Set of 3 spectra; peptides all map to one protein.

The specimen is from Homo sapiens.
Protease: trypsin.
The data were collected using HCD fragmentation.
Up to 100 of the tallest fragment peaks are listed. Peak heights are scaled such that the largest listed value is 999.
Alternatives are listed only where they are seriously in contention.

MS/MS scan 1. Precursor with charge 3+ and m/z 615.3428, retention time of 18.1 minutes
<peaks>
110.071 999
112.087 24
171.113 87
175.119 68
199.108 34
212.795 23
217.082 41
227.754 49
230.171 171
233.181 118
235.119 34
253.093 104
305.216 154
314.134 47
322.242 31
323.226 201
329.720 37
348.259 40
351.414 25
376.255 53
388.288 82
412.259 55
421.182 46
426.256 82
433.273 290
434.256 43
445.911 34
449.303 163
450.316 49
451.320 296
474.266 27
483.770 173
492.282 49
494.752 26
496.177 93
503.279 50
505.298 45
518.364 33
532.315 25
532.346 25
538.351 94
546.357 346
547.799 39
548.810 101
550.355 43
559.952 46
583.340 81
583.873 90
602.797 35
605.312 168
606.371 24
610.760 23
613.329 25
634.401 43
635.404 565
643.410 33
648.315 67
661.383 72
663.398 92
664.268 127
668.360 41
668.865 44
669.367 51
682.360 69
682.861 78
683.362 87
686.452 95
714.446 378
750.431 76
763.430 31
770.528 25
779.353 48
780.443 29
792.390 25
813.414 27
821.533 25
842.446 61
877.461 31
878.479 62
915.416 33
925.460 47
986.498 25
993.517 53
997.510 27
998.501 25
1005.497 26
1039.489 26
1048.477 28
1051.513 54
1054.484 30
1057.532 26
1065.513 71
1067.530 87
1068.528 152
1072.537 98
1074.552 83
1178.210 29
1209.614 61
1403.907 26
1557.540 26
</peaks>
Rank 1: [TMTpro]-QLPAHDQDPSK[TMTpro] (confidence 99%)
Marked peaks: 451.320 is y1; 538.351 is y2; 635.404 is y3; 750.431 is y4; 993.517 is y6; 433.273 is b1; 546.357 is b2; 643.410 is b3; 714.446 is b4; 426.256 is b5(2+); 483.770 is b6(2+); 547.799 is b7(2+); 1209.614 is b8; 605.312 is b8(2+); 518.364 is a2; 686.452 is a4; 253.093 is int. HD; 421.182 is int. PAHD; 496.177 is int. HDQD; 664.268 is int. PAHDQD; 110.071 is immonium H; 305.216 is cleaved tag

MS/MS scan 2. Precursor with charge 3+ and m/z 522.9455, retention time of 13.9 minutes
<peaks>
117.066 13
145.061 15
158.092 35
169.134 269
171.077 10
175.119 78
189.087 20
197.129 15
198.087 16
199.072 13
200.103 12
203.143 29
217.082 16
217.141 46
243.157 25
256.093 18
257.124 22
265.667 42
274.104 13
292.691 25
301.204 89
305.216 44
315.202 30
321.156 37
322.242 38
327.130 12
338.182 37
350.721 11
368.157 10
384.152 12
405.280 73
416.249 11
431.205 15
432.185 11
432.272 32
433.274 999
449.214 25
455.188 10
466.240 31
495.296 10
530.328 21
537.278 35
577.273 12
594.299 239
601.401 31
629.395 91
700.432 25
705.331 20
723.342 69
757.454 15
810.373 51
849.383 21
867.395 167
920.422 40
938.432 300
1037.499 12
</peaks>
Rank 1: [TMTpro]-QPVAGSEGAQYR (confidence 99%)
Marked peaks: 175.119 is y1; 338.182 is y2; 466.240 is y3; 537.278 is y4; 594.299 is y5; 723.342 is y6; 810.373 is y7; 867.395 is y8; 938.432 is y9; 1037.499 is y10; 433.274 is b1; 530.328 is b2; 629.395 is b3; 700.432 is b4; 757.454 is b5; 158.092 is y1-17; 321.156 is y2-17; 449.214 is y3-17; 577.273 is y5-17; 705.331 is y6-18; 849.383 is y8-18; 920.422 is y9-18; 405.280 is a1; 601.401 is a3; 117.066 is int. GS-28; 145.061 is int. GS; 169.134 is int. PV-28; 189.087 is int. SE-28; 197.129 is int. PV; 199.072 is int. SE-18; 200.103 is int. AQ; 217.082 is int. SE; 256.093 is int. GSE-18; 257.124 is int. GAQ; 274.104 is int. GSE; 305.216 is cleaved tag

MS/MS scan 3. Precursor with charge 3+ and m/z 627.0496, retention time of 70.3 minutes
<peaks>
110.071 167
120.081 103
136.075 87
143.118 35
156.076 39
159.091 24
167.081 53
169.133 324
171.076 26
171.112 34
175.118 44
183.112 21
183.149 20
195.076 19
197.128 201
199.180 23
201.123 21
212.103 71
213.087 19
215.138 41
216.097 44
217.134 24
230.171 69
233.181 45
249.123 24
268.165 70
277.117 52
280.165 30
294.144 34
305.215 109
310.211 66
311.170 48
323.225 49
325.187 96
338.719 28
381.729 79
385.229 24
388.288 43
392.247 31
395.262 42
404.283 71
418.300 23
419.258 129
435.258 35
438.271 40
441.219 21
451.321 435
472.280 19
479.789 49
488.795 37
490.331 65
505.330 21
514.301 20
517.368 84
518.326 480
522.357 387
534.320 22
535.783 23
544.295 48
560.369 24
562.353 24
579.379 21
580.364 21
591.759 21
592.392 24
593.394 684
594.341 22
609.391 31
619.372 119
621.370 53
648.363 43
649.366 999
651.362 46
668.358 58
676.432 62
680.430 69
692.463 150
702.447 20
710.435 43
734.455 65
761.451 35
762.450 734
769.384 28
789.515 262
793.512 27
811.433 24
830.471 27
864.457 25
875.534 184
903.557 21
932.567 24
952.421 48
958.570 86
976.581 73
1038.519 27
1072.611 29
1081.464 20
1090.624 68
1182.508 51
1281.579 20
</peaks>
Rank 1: [TMTpro]-NVMILTNPVAAK[TMTpro] (confidence 99%)
Marked peaks: 451.321 is y1; 522.357 is y2; 593.394 is y3; 692.463 is y4; 789.515 is y5; 395.262 is y5(2+); 903.557 is y6; 419.258 is b1; 518.326 is b2; 649.366 is b3; 762.450 is b4; 875.534 is b5; 976.581 is b6; 1090.624 is b7; 505.330 is y2-17; 958.570 is b6-18; 1072.611 is b7-18; 490.331 is a2; 734.455 is a4; 621.370 is p-17(3+); 143.118 is int. VA-28; 169.133 is int. PV-28; 171.112 is int. VA; 197.128 is int. PV; 212.103 is int. NP; 215.138 is int. LT; 216.097 is int. TN; 268.165 is int. PVA; 311.170 is int. NPV; 305.215 is cleaved tag

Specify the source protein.
Testin (TES, Q9UGI8).

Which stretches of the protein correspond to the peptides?
NVMILTNPVAAK (90-101), QPVAGSEGAQYR (135-146), QLPAHDQDPSK (153-163).

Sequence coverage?
They cover 35 of 421 residues (8%).